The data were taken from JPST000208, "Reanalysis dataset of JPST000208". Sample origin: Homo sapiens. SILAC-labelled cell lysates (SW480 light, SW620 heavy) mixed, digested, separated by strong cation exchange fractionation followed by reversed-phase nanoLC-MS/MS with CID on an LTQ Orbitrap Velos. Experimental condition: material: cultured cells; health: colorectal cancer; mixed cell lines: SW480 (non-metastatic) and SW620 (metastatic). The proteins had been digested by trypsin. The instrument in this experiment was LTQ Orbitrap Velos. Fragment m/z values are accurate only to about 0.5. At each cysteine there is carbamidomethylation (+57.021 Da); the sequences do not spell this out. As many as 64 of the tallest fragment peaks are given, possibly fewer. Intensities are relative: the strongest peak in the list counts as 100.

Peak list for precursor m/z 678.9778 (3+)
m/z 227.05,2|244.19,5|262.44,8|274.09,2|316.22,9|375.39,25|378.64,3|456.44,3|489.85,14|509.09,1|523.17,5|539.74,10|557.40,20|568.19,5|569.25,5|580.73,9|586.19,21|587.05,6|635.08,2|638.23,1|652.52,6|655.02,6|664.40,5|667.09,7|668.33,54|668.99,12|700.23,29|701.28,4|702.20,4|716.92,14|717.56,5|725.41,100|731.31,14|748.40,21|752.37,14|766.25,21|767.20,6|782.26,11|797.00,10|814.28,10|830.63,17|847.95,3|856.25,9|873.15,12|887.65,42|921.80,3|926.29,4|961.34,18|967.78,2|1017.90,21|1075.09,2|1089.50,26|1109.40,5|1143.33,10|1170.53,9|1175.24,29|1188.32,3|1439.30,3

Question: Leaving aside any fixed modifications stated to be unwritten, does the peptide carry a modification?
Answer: No, none.

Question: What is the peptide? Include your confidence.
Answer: GTQDALNPEDEVDEFLSR
Chance of being right: 0.99
Other possibilities: none in contention

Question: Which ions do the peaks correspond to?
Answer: 725.41: y12^2, 668.33: y11^2, 887.65: b16^2, 700.23: b7, 766.25: y6, 586.19: b6, 748.40: b14-18^2, 830.63: b15^2, 782.26: y13^2, 1170.53: b11, 767.20: y6 isotope, 587.05: b6 isotope, 569.25: b6-17, 568.19: b6-18, 1109.40: y9, 244.19: y2-18, 701.28: b7 isotope, 926.29: b9, 921.80: b17-18^2

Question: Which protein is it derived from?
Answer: Adenylate cyclase type 6 (ADCY6, O43306), residues 613 to 630.

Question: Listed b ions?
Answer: b6, b7, b9, b11, b15 and b16.

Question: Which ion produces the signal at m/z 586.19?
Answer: The signal at m/z 586.19 is annotated b6: the first 6 residues (GTQDAL), charge 1+.